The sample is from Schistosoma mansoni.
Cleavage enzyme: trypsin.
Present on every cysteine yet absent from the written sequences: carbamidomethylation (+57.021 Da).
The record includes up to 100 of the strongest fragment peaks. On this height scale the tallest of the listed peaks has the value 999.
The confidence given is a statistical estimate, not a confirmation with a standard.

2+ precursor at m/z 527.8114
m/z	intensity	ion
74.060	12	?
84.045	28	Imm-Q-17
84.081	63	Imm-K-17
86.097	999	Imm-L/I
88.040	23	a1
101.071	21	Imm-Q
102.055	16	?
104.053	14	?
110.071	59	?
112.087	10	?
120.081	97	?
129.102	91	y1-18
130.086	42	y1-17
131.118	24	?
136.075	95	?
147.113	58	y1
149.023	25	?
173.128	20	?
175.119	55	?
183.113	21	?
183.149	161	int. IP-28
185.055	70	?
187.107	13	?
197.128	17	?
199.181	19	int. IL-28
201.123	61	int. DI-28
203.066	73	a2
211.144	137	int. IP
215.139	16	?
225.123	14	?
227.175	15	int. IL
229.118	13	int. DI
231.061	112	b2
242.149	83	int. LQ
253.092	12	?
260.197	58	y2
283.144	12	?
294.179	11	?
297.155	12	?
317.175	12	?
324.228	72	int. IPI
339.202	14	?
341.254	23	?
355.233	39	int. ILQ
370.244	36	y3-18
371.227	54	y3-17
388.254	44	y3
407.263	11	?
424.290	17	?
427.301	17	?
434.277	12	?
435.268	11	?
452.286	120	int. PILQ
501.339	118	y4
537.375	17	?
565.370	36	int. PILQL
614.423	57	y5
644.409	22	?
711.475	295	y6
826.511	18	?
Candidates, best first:
  DDIPILQLK (firm, 99%)
Elemental formula: C48H83N11O15 | Calculated monoisotopic mass: 1053.6070 Da | Precursor error: +1.2 ppm | Share of listed intensity explained: 79% | Cleavages seen: 7 of 8 | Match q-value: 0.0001